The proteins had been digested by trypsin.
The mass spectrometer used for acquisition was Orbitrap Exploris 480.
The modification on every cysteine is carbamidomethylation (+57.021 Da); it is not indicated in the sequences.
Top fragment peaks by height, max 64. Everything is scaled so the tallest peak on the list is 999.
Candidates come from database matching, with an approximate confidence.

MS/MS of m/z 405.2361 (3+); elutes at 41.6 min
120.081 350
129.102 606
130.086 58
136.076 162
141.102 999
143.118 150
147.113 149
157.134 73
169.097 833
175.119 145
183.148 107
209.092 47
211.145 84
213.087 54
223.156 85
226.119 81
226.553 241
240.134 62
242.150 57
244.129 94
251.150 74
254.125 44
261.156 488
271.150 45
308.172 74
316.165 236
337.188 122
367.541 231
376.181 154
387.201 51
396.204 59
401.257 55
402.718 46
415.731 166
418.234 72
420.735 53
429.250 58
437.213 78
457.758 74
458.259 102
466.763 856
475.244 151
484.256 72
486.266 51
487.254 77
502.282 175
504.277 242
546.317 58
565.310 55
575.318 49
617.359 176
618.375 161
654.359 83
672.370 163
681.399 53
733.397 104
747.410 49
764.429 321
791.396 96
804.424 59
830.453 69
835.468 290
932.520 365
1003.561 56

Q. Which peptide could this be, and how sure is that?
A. LPAPAFIKDNK (secure, 99%)

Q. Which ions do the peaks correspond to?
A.
y1: 147.113
y2: 261.156
y3: 376.181
y4: 504.277
y5: 617.359
y6: 764.429
y7: 835.468
y7++: 418.234
y8: 932.520
y8++: 466.763
y9: 1003.561
y9++: 502.282
y10+++: 367.541
b2: 211.145
y1-H2O: 129.102
y1-NH3: 130.086
y2-NH3: 244.129
y4-H2O: 486.266
y4-NH3: 487.254
y6-NH3: 747.410
y8-H2O++: 457.758
a2: 183.148
int PA-CO: 141.102
int PA: 169.097
int APA: 240.134
int PAF: 316.165
int PAPA: 337.188
int APAF: 387.201
int PAFI: 429.250
int PAPAF: 484.256
int PAFIKD: 672.370
immonium F: 120.081